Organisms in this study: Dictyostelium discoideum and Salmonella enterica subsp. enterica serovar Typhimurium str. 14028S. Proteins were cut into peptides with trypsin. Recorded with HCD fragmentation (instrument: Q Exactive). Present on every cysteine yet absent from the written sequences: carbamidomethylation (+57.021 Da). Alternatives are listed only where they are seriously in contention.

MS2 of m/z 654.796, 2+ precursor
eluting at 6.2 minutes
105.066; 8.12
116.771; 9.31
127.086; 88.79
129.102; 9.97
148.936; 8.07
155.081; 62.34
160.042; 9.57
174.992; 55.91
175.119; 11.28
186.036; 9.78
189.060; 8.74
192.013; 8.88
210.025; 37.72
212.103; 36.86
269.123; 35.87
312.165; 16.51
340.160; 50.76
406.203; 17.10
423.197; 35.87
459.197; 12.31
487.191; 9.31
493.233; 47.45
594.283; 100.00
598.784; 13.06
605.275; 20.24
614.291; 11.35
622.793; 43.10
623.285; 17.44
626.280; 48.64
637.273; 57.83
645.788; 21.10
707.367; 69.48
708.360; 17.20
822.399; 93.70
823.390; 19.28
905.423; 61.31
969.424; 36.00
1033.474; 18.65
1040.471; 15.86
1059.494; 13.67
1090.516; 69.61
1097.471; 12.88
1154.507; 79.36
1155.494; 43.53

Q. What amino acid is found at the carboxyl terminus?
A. R (arginine).

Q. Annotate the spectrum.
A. 594.283: y6, 822.399: y8, 127.086: a2, 1154.507: y12, 1090.516: y12-CH4SO, 707.367: y7, 155.081: b2, 340.160: b5, 626.280: y13++, 493.233: y5, 622.793: precursor-CH4SO++, 212.103: b3, 969.424: y9, 269.123: b4, 423.197: b6-CH4SO, 645.788: precursor-H2O++, 406.203: y4, 312.165: a5, 1040.471: y10, 1097.471: y11, 459.197: a6, 175.119: y1, 487.191: b6

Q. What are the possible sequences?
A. GPGGAM[Oxidation]DLTSSGSR (very high, 99%)